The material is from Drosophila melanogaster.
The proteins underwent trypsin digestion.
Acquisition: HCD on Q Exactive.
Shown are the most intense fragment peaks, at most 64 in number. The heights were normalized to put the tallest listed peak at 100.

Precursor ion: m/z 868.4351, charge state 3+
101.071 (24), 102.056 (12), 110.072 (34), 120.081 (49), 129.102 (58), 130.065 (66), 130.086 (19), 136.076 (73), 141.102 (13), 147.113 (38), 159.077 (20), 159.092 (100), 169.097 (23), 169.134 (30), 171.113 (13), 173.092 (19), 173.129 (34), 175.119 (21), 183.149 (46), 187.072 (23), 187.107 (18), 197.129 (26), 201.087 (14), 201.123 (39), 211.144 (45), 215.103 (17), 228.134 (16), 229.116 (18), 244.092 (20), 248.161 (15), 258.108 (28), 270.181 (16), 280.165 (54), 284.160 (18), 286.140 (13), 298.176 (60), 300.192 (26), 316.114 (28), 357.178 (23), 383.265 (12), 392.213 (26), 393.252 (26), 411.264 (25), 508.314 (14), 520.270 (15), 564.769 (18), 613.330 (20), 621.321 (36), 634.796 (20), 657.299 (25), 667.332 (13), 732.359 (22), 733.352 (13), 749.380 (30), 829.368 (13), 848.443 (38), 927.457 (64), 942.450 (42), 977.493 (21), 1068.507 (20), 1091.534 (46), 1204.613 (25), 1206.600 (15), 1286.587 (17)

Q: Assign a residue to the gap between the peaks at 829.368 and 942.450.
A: Gap 113.082: leucine or isoleucine (L/I), residue mass 113.084.

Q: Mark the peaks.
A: 159.09 y3-H2O 2+, 129.10 y1-H2O, 1091.53 y10, 942.45 b9, 147.11 y1, 848.44 y8, 621.32 y6, 749.38 y7, 258.11 b3, 392.21 y4, 1204.61 y11, 101.07 immonium Q, 357.18 internal ENL, 187.07 b2, 732.36 y7-NH3, 977.49 y9, 634.80 b12-H2O 2+, 159.08 a2, 130.09 y1-NH3, 564.77 b10 2+, 1286.59 b12, 520.27 y5, 248.16 y2, 829.37 b8, 102.06 immonium E

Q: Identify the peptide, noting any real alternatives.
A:
#1 DAAAEKENLWSAILNEVQTQGSTK (99%)

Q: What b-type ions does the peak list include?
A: b2, b3, b8, b9, b10 and b12.

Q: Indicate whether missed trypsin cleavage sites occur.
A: 1, C-terminal to K6.

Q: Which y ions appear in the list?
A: y1, y2, y4, y5, y6, y7, y8, y9, y10 and y11.

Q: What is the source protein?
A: Dynein light intermediate chain (Dlic, Q9VZ20), residues 22 to 45.